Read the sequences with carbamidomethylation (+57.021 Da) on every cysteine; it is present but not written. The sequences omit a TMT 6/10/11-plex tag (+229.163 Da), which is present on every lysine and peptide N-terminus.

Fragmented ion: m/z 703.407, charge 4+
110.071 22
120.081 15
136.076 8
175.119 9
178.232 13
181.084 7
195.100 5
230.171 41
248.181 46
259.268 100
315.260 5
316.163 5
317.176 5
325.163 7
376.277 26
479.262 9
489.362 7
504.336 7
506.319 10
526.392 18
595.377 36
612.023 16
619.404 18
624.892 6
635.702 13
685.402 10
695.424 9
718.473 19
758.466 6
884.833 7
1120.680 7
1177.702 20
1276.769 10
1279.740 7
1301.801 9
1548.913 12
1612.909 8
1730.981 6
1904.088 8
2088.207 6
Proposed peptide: YLLVINASNIDKDLAWM[Oxidation]K - 0.60
Fragment ions:
110.071 22 ?
120.081 15 ?
136.076 8 imm. Y
175.119 9 ?
178.232 13 ?
181.084 7 ?
195.100 5 ?
230.171 41 whole tag
248.181 46 ?
259.268 100 ?
315.260 5 ?
316.163 5 ?
317.176 5 ?
325.163 7 ?
376.277 26 y1
479.262 9 ?
489.362 7 ?
504.336 7 ?
506.319 10 b2
526.392 18 ?
595.377 36 ?
612.023 16 ?
619.404 18 b3
624.892 6 ?
635.702 13 ?
685.402 10 ?
695.424 9 ?
718.473 19 b4
758.466 6 ?
884.833 7 ?
1120.680 7 ?
1177.702 20 ?
1276.769 10 ?
1279.740 7 ?
1301.801 9 y7-CH4SO
1548.913 12 ?
1612.909 8 ?
1730.981 6 y11-CH4SO
1904.088 8 ?
2088.207 6 ?

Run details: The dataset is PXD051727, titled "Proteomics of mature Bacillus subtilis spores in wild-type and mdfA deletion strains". Sampled organism(s): Bacillus subtilis PY79. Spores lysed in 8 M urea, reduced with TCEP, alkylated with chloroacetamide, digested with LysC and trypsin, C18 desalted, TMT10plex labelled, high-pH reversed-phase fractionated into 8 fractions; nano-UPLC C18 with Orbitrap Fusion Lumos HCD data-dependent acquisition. Conditions of this sample: strain: PY79; material: mature spores; extract: high pH reversed-phase peptide fraction; fraction: 7. Proteins were digested with trypsin.